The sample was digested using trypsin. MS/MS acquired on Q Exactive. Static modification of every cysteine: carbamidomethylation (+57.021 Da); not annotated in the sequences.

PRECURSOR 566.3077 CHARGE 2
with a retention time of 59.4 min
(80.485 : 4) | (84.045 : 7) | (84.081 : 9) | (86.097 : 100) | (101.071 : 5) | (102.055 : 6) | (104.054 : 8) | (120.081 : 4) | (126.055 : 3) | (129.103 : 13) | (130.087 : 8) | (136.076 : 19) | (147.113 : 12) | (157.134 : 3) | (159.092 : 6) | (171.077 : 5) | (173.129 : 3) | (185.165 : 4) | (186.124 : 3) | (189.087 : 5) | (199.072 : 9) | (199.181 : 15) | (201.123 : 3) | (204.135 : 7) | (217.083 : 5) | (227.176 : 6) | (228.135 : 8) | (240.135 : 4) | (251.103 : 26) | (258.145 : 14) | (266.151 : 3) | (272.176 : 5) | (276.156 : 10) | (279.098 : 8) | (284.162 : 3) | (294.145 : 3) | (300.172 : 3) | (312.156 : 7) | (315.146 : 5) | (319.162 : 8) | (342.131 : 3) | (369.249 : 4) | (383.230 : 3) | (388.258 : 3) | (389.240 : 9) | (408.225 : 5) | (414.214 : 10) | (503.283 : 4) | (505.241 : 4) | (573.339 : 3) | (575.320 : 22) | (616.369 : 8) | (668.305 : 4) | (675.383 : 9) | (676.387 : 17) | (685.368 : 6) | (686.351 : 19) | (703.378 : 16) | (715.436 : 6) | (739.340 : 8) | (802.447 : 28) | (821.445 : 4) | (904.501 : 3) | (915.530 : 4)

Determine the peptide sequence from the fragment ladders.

The precursor sits at m/z 566.3077 with charge 2+, so the neutral mass is 1130.601 Da.

We read the y series from the C-terminus, starting from water plus a proton (19.018):
y1 147.113: +128.095 = K
y2 276.156: +129.043 = E
y3 389.240: +113.084 = L/I
y4 575.320: +186.080 = W
y5 703.378: +128.058 = Q
y6 802.447: +99.069 = V
y7 915.530: +113.083 = L/I
What is left from the last y ion to MH+: 216.08 = a gap that fits D + T, or E + S (order open)

What the steps support is {216.08}LVQWLEK; they leave the rest open. L stands for leucine or isoleucine, which have the same mass.

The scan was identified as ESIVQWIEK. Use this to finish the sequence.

ES accounts for the 216.08 gap (calc. 216.075).
Whole peptide: calculated 1130.597 Da, measured 1130.601.

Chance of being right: 99%
Peak labels: 147.113 y1 +K; 276.156 y2 +E; 389.240 y3 +I; 575.320 y4 +W; 703.378 y5 +Q; 802.447 y6 +V; 915.530 y7 +I; 217.083 b2 +ES; 129.103 y1-H2O; 130.087 y1-NH3; 258.145 y2-H2O; 685.368 y5-H2O; 686.351 y5-NH3; 199.072 b2-H2O; 312.156 b3-H2O; 102.055 a1; 189.087 a2; 173.129 int(SI-CO); 201.123 int(SI); 228.135 int(VQ); 272.176 int(WI-CO); 300.172 int(WI); 315.146 int(QW); 414.214 int(VQW); 84.045 imm. E-H2O; 84.081 imm. K-NH3; 86.097 imm. L/I; 101.071 imm. Q; 159.092 imm. W
Probable second peptide in the scan: DYLAYWDGK, charge 2, m/z 565.76; its peaks: 204.135 y2; 279.098 b2; 319.162 y3; 505.241 y4; 668.305 y5; 739.340 y6